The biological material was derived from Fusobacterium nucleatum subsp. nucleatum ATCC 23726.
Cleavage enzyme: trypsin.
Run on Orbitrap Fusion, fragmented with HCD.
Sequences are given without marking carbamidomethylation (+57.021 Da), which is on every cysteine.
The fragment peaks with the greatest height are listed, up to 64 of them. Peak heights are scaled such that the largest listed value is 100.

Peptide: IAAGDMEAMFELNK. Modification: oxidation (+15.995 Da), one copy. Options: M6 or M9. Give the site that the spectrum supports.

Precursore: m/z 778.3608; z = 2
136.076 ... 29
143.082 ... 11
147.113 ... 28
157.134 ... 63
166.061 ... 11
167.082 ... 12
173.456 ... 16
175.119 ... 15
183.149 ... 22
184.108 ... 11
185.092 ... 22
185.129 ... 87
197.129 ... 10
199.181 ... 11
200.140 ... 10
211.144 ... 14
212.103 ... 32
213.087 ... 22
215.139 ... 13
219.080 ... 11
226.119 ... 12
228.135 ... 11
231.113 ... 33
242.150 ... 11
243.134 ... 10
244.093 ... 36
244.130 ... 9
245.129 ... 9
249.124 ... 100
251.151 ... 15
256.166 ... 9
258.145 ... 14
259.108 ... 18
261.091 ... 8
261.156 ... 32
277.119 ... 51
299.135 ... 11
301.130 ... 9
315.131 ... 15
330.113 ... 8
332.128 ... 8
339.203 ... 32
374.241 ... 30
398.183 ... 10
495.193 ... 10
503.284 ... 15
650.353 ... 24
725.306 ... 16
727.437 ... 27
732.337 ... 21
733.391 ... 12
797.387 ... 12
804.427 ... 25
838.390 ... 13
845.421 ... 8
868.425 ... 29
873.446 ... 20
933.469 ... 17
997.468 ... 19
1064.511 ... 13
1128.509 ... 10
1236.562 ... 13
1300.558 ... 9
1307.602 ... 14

Placement on M9 fits y6 at 797.387, y7 at 868.425 and y8 at 997.468; placement on M6 does not. The modification resides on M9; written in full, IAAGDMEAM[+15.9949]FELNK.

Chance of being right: 99%
Peak identities:
m/z 147.113: y1
m/z 261.156: y2
m/z 374.241: y3
m/z 503.284: y4
m/z 650.353: y5
m/z 797.387: y6
m/z 868.425: y7
m/z 997.468: y8
m/z 1128.509: y9
m/z 1300.558: y11
m/z 185.129: b2
m/z 256.166: b3
m/z 244.130: y2-NH3
m/z 733.391: y6-CH4SO
m/z 804.427: y7-CH4SO
m/z 933.469: y8-CH4SO
m/z 1064.511: y9-CH4SO
m/z 1236.562: y11-CH4SO
m/z 1307.602: y12-CH4SO
m/z 157.134: a2
m/z 244.093: internal-AGD
m/z 315.131: internal-AAGD
m/z 332.128: internal-MEA
m/z 495.193: internal-EAM[+15.9949]F